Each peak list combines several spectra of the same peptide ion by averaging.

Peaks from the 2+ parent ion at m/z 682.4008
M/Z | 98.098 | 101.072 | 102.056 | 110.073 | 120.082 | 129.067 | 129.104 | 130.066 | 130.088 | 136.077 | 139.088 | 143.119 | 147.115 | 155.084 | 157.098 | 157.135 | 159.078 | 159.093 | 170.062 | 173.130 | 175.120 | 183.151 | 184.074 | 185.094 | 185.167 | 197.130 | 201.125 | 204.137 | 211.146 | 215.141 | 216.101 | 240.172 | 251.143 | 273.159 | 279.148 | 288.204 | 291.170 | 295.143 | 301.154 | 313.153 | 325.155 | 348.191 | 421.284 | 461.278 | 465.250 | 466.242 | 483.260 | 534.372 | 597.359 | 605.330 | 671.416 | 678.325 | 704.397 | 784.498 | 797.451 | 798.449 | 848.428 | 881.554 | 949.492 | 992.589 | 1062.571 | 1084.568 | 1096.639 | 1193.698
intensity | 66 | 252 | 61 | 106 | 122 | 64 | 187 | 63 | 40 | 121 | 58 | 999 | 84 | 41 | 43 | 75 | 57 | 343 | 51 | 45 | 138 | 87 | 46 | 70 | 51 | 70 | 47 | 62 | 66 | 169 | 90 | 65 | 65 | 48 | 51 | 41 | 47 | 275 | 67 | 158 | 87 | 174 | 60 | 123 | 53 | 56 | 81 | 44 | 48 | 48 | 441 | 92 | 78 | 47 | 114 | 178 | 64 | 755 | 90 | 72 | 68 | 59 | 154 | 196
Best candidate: [Carbamidomethyl]-LPSQPLPIIGSGK
Estimated confidence: 99%
Formula: C62H106N16O18
Calculated mass: 1362.7871 Da
Cleavages seen: 10 of 12
Protein: Oxidoreductase YdhF (ydhF, P76187)
Species: Escherichia coli
Order not fixed by the main ion series: S3-Q4, P7-I8
Marked peaks: 101.072 = immonium Q | 129.104 = y1-H2O+ | 130.088 = y1-NH3+ | 143.119 = a1+ | 147.115 = y1+ | 157.098 = internal-PS-CO | 183.151 = internal-PL-CO | 185.094 = internal-PS | 204.137 = y2+ | 211.146 = internal-PL | 216.101 = internal-SQ | 240.172 = a2+ | 273.159 = y3-H2O+ | 291.170 = y3+ | 295.143 = internal-PSQ-H2O | 313.153 = internal-PSQ | 348.191 = y4+ | 421.284 = internal-PLPI | 461.278 = y5+ | 465.250 = b4-H2O+ | 466.242 = b4-NH3+ | 483.260 = b4+ | 534.372 = internal-PLPII | 597.359 = y12++ | 671.416 = y7+ | 784.498 = y8+ | 881.554 = y9+ | 992.589 = y10-NH3+ | 1096.639 = y11+ | 1193.698 = y12+

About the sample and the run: This one is from Escherichia coli. Fragmentation | HCD.